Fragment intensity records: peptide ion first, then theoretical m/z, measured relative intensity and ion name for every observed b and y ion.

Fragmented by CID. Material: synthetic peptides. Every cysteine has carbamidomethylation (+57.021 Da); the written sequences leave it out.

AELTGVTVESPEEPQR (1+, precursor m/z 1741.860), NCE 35
529.273[13] <y4> | 658.315[2] <y5> | 755.368[15] <y6> | 842.400[89] <y7> |
900.467[1] <b9> | 971.443[5] <y8> | 987.499[2] <b10> | 1070.511[6] <y9> |
1171.559[6] <y10> | 1270.627[7] <y11> | 1327.649[15] <y12> | 1342.637[2] <b13> |
1428.697[7] <y13> | 1541.781[100] <y14> | 1670.823[3] <y15>

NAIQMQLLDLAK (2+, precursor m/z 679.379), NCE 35
218.150[5] <y2> | 299.171[39] <b3> | 331.234[10] <y3> | 400.747[2] <y7++> |
427.230[8] <b4> | 446.261[59] <y4> | 466.268[4] <y8++> | 530.297[11] <y9++> |
558.270[18] <b5> | 559.345[30] <y5> | 586.839[81] <y10++> | 622.358[6] <y11++> |
672.429[11] <y6> | 686.329[4] <b6> | 799.413[16] <b7> | 800.488[44] <y7> |
912.497[29] <b8> | 931.528[64] <y8> | 1027.524[10] <b9> | 1059.587[100] <y9> |
1140.608[9] <b10> | 1172.671[22] <y10> | 1211.645[19] <b11>

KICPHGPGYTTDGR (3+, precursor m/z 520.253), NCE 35
175.119[2] <y1> | 232.140[48] <y2> | 242.186[1] <b2> | 318.668[8] <b5++> |
347.167[17] <y3> | 385.177[3] <y7++> | 395.705[3] <b7++> | 402.217[7] <b3> |
424.216[6] <b8++> | 433.704[28] <y8++> | 448.215[10] <y4> | 462.215[43] <y9++> |
499.270[8] <b4> | 505.747[33] <b9++> | 530.744[13] <y10++> | 549.263[18] <y5> |
556.271[5] <b10++> | 579.270[16] <y11++> | 606.795[2] <b11++> | 636.329[28] <b5> |
659.286[24] <y12++> | 664.309[100] <b12++> | 692.819[3] <b13++> | 693.350[15] <b6> |
712.326[7] <y6> | 715.828[59] <y13++> | 769.348[9] <y7> | 866.400[9] <y8> |
923.422[10] <y9> | 1157.533[2] <y11>

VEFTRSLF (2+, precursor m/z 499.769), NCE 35
166.086[14] <y1> | 229.118[44] <b2> | 279.170[2] <y2> | 366.202[3] <y3> |
376.187[5] <b3> | 385.713[8] <y6++> | 417.229[20] <b7++> | 450.235[3] <y7++> |
477.234[9] <b4> | 522.303[5] <y4> | 623.351[14] <y5> | 633.336[6] <b5> |
720.367[5] <b6> | 770.420[100] <y6> | 833.452[48] <b7> | 899.462[4] <y7>

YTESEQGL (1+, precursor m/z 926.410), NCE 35
317.182[9] <y3> | 394.161[8] <b3> | 446.225[11] <y4> | 481.193[7] <b4> |
533.257[23] <y5> | 610.235[40] <b5> | 662.299[20] <y6> | 738.294[100] <b6> |
763.347[7] <y7> | 795.316[35] <b7>

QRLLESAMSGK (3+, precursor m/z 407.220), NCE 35
143.087[3] <b2++> | 147.113[14] <y1> | 199.629[14] <b3++> | 204.134[6] <y2> |
211.607[6] <y4++> | 247.126[11] <y5++> | 256.171[14] <b4++> | 285.167[11] <b2> |
290.642[37] <y6++> | 291.166[46] <y3> | 320.692[80] <b5++> | 355.163[49] <y7++> |
364.208[34] <b6++> | 398.251[89] <b3> | 399.727[17] <b7++> | 422.207[100] <y4> |
465.247[9] <b8++> | 468.247[3] <y9++> | 493.244[43] <y5> | 508.763[9] <b9++> |
511.335[57] <b4> | 537.274[14] <b10++> | 546.298[14] <y10++> | 580.276[89] <y6> |
640.378[29] <b5> | 709.319[17] <y7> | 727.410[6] <b6> | 798.447[6] <b7>

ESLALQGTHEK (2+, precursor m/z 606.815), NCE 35
276.155[14] <y2> | 330.166[9] <b3> | 401.203[14] <b4> | 406.717[9] <y7++> |
413.214[14] <y3> | 442.235[18] <y8++> | 469.241[5] <b9++> | 498.777[45] <y9++> |
514.262[23] <y4> | 542.293[23] <y10++> | 571.283[100] <y5> | 642.346[5] <b6> |
699.342[86] <y6> | 812.426[91] <y7> | 883.463[59] <y8> | 937.474[18] <b9> |
996.547[9] <y9> | 1066.516[18] <b10>

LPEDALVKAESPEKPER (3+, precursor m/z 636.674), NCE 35
378.206[11] <y6++> | 401.214[11] <y3> | 421.722[37] <y7++> | 455.214[4] <b4> |
521.762[22] <y9++> | 526.251[7] <b5> | 529.309[11] <y4> | 585.809[22] <y10++> |
625.835[11] <b12++> | 691.886[22] <y12++> | 727.404[30] <y13++> | 738.403[7] <b7> |
754.404[4] <b14++> | 755.405[19] <y6> | 784.918[44] <y14++> | 842.437[11] <y7> |
849.439[100] <y15++> | 867.451[7] <b16++> | 897.965[70] <y16++> | 1042.516[4] <y9> |
1066.578[15] <b10> | 1153.610[4] <b11>

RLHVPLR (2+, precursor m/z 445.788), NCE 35
175.119[60] <y1> | 242.666[4] <y4++> | 253.664[15] <b4++> | 270.192[5] <b2> |
288.203[4] <y2> | 302.190[7] <b5++> | 311.195[22] <y5++> | 358.732[9] <b6++> |
367.737[72] <y6++> | 385.256[27] <y3> | 407.251[25] <b3> | 484.324[13] <y4> |
506.320[59] <b4> | 603.373[3] <b5> | 621.383[26] <y5> | 716.457[100] <b6> |
734.467[43] <y6>

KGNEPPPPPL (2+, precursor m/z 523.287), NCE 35
229.155[23] <y2> | 263.635[1] <b5++> | 300.167[2] <b3> | 312.161[33] <b6++> |
326.207[80] <y3> | 360.687[85] <b7++> | 409.214[68] <b8++> | 423.260[31] <y4> |
429.209[79] <b4> | 457.740[44] <b9++> | 526.262[2] <b5> | 617.366[100] <y6> |
623.315[25] <b6> | 720.367[77] <b7> | 746.408[2] <y7> | 817.420[28] <b8> |
914.473[2] <b9> | 917.473[2] <y9>